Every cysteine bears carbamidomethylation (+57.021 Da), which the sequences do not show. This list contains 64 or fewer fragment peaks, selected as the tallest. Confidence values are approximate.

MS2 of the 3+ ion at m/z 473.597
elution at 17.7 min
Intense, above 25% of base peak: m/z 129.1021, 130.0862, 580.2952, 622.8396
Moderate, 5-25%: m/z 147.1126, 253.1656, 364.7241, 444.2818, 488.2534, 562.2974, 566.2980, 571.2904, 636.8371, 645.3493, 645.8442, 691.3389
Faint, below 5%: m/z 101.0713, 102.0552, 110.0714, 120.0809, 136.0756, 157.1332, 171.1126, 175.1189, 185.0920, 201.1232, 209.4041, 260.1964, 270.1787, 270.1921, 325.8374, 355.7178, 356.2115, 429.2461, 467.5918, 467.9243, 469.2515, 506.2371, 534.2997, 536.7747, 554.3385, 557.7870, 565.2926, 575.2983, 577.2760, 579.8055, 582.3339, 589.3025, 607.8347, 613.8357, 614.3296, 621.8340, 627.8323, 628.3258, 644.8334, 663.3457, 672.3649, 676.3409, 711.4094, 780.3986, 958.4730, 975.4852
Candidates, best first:
* IRYEEQRPSLK [very strong]
Bonds covered: 7 of 10 | Residues the ladder does not order: I1-R2, Y3-E4, Q6-R7
Fragment ions: 101.0713 immonium Q | 102.0552 immonium E | 129.1021 y(1)-H2O | 130.0862 y(1)-NH3 | 136.0756 immonium Y | 147.1126 y(1) | 185.0920 internal PS | 201.1232 internal SL | 253.1656 b(2)-NH3 | 260.1964 y(2) | 270.1921 b(2) | 355.7178 y(6)-H2O++ | 356.2115 y(6)-NH3++ | 364.7241 y(6)++ | 429.2461 y(7)++ | 444.2818 y(4) | 467.5918 parent-H2O+++ | 467.9243 parent-NH3+++ | 469.2515 internal QRPS | 488.2534 b(7)++ | 534.2997 a(4) | 536.7747 b(8)++ | 562.2974 b(4) | 566.2980 y(9)-H2O++ | 571.2904 b(9)-H2O++ | 575.2983 y(9)++ | 580.2952 b(9)++ | 627.8323 b(10)-H2O++ | 628.3258 b(10)-NH3++ | 636.8371 b(10)++ | 644.8334 y(10)-NH3++ | 663.3457 a(5) | 691.3389 b(5) | 711.4094 y(6)-NH3 | 958.4730 b(7)-NH3

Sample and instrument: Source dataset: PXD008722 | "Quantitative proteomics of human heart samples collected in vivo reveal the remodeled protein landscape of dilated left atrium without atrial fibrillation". Sample organism: Homo sapiens. Cleaved with trypsin. Fragmentation: HCD; instrument: Q Exactive.